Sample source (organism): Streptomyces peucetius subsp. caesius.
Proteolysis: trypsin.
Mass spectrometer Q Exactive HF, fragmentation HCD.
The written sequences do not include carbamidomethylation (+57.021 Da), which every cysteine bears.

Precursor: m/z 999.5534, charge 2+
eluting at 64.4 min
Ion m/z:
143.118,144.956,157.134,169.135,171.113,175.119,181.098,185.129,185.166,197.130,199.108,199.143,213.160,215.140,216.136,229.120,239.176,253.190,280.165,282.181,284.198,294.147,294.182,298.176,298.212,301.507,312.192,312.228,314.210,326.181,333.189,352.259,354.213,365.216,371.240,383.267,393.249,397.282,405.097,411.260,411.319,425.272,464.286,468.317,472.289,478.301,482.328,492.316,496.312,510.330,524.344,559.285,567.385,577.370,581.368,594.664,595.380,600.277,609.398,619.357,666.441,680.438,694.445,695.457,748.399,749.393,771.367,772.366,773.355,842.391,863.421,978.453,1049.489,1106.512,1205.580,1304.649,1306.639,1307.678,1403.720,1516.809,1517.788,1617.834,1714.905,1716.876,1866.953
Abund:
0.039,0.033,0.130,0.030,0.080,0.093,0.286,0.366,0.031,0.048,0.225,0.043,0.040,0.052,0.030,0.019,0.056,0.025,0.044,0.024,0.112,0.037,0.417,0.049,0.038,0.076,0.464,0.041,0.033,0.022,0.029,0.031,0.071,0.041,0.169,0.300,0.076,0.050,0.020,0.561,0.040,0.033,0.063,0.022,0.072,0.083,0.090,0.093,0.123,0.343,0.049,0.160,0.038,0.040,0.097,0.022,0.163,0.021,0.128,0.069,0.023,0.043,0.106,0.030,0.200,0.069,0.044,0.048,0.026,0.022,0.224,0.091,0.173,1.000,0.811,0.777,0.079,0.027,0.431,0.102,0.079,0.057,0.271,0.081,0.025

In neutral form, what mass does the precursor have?
Neutral mass: 1997.092 Da; formula: (m/z − 1.00728) × 2.

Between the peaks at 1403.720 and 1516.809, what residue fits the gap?
A difference of 113.089 is observed; it matches leucine or isoleucine (L/I), residue mass 113.084.

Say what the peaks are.
y1+ (175.119); y3+ (371.240); y4+ (472.289); y5+ (619.357); y6+ (748.399); y7+ (863.421); y8+ (978.453); y9+ (1049.489); y10+ (1106.512); y11+ (1205.580); y12+ (1304.649); y13+ (1403.720); y14+ (1516.809); y16+ (1714.905); b2+ (185.129); b3+ (284.198); b6+ (595.380); b7+ (694.445); y3-NH3+ (354.213); b5-H2O+ (464.286); b6-H2O+ (577.370); a2+ (157.134); a6+ (567.385); int AV-CO (143.118); int VP-CO (169.135); int AV (171.113); int PT-H2O (181.098); int LV-CO (185.166); int VP (197.130); int PT (199.108); int VV (199.143); int LV (213.160); int TL (215.140); int VPT-H2O (280.165); int PTL-H2O (294.182); int VPT (298.176); int VVV (298.212); int PTL (312.192); int LVV (312.228); int TLV (314.210); int VPTL (411.260); int PTLVV (510.330); int PTLVVV (609.398)

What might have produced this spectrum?
IAVPTLVVVGADDEFTPVR, 0.99

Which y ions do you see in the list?
y1, y3, y4, y5, y6, y7, y8, y9, y10, y11, y12, y13, y14 and y16.